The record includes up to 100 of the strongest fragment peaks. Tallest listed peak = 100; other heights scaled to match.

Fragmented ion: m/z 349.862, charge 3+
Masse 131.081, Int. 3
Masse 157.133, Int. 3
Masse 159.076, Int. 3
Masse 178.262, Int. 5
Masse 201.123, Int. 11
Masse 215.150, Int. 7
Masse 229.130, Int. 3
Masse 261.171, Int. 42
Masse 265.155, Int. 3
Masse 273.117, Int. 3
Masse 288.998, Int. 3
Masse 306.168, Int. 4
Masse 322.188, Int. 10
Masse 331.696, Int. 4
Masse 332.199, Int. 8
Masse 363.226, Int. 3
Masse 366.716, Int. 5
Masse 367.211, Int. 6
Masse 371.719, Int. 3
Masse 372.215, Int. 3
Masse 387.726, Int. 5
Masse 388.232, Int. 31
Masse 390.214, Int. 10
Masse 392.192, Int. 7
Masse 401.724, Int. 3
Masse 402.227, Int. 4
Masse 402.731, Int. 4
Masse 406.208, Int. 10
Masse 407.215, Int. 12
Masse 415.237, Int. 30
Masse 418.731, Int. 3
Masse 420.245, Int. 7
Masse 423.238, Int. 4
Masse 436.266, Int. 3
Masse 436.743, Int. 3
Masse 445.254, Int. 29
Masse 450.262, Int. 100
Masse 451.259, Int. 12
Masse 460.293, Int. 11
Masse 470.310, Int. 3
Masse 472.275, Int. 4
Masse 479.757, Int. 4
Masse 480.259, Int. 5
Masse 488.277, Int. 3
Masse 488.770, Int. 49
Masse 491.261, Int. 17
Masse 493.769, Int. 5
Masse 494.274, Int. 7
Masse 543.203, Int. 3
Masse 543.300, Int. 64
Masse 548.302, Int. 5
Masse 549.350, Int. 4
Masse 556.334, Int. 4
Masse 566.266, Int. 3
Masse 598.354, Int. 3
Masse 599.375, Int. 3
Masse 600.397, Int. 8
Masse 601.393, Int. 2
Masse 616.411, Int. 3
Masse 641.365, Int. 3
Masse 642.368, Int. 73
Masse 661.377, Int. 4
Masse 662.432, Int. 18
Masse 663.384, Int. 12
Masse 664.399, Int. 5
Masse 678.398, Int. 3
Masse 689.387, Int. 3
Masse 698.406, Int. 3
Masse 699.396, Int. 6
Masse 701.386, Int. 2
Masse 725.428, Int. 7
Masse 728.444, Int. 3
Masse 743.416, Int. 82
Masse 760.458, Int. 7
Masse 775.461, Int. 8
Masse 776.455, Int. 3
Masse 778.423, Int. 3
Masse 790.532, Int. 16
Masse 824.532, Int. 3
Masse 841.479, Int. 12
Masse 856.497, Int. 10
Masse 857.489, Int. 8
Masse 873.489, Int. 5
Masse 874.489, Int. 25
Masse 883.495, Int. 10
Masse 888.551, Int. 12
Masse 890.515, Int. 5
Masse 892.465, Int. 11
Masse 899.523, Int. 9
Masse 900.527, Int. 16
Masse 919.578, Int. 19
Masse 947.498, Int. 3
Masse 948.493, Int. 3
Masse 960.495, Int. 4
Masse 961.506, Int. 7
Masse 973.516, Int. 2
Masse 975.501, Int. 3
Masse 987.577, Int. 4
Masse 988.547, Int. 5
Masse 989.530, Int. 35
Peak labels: {"322.188": "y2 +RF", "423.238": "y3 +T", "678.398": "y5 +RV", "775.461": "y6 +P", "388.232": "y6++", "445.254": "y7++ +N", "488.770": "y8++ +S", "306.168": "z2 +RF", "407.215": "z3 +T", "331.696": "z5++ +RV", "873.489": "z7 +NP", "960.495": "z8 +S", "159.076": "b2 +AS", "273.117": "b3 +N", "543.300": "c5", "642.368": "c6 +V", "743.416": "c7 +T", "372.215": "c7++", "899.523": "c8 +R", "450.262": "c8++", "406.208": "y3-NH3", "661.377": "y5-NH3", "436.743": "y7-NH3++", "479.757": "y8-H2O++", "480.259": "y8-NH3++", "874.489": "z7+H", "641.365": "c6-H", "131.081": "a2", "201.123": "VT internal"}
What it could be:
1. ASNPRVTRF [99%]
Calculated monoisotopic mass: 1046.5621 Da; Intensity explained: 52%; Residues the ladder does not order: none

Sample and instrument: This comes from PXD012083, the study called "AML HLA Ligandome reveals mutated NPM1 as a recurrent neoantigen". The origin of the sample is Homo sapiens. Conditions of this sample: clinical group: acute myeloid leukemia; extract: HLA-bound peptides (immunoprecipitation). Proteolytic digestion was not part of the sample preparation. Method used for fragmentation: EThcD.